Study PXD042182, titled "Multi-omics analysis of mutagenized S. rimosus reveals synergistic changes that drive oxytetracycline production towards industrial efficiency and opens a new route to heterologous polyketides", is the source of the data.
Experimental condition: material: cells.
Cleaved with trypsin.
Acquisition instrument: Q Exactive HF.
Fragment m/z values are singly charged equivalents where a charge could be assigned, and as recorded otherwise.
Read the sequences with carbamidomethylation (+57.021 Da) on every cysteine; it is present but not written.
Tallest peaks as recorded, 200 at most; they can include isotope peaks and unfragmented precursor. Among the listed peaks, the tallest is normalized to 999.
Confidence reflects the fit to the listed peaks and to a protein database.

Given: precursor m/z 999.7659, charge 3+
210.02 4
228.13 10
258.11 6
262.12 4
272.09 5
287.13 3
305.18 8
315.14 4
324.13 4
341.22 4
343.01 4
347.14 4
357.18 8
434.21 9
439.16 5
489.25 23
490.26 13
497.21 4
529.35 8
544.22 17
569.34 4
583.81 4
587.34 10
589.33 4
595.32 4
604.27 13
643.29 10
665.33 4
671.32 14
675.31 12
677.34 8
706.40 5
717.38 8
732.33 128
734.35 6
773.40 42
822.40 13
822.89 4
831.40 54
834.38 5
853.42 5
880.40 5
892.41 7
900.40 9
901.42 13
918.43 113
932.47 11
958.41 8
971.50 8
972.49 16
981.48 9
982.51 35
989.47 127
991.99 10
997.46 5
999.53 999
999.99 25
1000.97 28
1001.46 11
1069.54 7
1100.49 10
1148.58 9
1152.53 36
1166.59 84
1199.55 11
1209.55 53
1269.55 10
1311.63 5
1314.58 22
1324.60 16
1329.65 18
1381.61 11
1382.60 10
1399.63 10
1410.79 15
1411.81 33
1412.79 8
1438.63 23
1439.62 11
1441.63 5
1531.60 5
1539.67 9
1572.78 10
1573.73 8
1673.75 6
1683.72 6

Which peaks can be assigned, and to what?
y4 (489.25); y5 +D (604.27); y6 +A (675.31); y7 +G (732.33); y8 +V (831.40); y9 +S (918.43); y10 +A (989.47); y11 +Y (1152.53); y12 +G (1209.55); y13 +N[Deamidated] (1324.60); y14 +G (1381.61); y15 +G (1438.63); y16 +T (1539.67); y18 +GS (1683.72); b3 +AEG (258.11); b4 +G (315.14); b11 (958.41); b13 +AA (1100.49); b14 +V (1199.55); b15 +D (1314.58); b20 (1673.75); y9-NH3 (901.42); a4 (287.13); int(VGA) (228.13); int(GGF) (262.12); int(AAVD) (357.18)

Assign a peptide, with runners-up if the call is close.
AEGGFGSTGGHAAVDGSTGGN[Deamidated]GYASVGADREGQ
Est. probability: 0.98
Could also be: nothing close

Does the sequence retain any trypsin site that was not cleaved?
Missed sites: 1, after R30.

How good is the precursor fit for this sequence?
Using the theoretical m/z of 999.7662, one obtains an error of -0.3 ppm.